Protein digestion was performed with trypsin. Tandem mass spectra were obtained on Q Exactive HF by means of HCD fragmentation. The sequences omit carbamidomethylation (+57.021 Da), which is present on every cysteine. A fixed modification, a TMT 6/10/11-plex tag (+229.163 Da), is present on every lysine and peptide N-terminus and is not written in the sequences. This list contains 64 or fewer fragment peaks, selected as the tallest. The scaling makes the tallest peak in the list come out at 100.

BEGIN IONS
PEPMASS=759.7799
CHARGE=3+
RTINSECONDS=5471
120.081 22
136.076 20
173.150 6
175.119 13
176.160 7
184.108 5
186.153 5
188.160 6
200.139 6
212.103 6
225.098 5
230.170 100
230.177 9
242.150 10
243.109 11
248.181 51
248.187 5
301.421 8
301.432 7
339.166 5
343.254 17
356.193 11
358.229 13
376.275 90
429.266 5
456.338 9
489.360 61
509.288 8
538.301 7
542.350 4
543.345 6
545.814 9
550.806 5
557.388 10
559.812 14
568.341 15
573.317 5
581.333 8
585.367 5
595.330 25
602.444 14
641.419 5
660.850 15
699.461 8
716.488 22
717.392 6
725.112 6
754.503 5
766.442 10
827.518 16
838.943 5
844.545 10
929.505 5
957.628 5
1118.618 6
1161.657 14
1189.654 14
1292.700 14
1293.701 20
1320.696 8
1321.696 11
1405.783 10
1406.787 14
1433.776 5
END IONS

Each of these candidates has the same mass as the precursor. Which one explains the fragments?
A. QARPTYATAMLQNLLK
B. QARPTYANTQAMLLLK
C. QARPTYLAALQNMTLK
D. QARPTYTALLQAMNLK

QARPTYATAMLQNLLK, option A.

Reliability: high
Interpreted peaks: 136.076 Imm-Y, 230.170 whole tag, 242.150 internal-LQ, 243.109 internal-QN, 356.193 internal-LQN, 358.229 b1, 376.275 y1, 429.266 b2, 489.360 y2, 509.288 b7(2+), 550.806 b8-18(2+), 559.812 b8(2+), 568.341 b3-17, 585.367 b3, 595.330 b9(2+), 602.444 y3, 660.850 b10(2+), 699.461 y4-17, 716.488 y4, 717.392 b11(2+), 766.442 b5-17, 827.518 y5-17, 844.545 y5, 929.505 b6-17, 957.628 y6, 1118.618 b8, 1161.657 a9, 1189.654 b9, 1292.700 a10, 1293.701 a10 13C, 1320.696 b10, 1321.696 b10 13C, 1405.783 a11, 1406.787 a11 13C, 1433.776 b11